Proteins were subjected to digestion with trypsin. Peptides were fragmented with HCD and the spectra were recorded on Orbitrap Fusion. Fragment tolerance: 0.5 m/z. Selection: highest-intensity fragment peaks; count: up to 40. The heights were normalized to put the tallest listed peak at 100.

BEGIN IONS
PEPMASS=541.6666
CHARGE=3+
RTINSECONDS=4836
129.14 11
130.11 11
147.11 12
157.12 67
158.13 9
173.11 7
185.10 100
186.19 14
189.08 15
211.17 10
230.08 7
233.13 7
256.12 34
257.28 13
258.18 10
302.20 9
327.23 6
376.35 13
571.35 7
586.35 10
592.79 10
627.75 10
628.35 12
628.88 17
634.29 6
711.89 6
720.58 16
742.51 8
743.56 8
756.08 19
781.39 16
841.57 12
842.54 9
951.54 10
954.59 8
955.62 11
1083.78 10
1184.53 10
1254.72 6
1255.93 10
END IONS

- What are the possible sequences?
  1. IAALATQLVRPLTQK	high, 99%

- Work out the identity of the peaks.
  y1 147.11
y3 376.35
y3++ 189.08
y5 586.35
y6 742.51
y7 841.57
y8 954.59
y10++ 592.79
y11 1254.72
y11++ 628.35
b2 185.10
b3 256.12
y1-H2O 129.14
y1-NH3 130.11
y13-NH3++ 711.89
a2 157.12

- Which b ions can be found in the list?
  b2 and b3.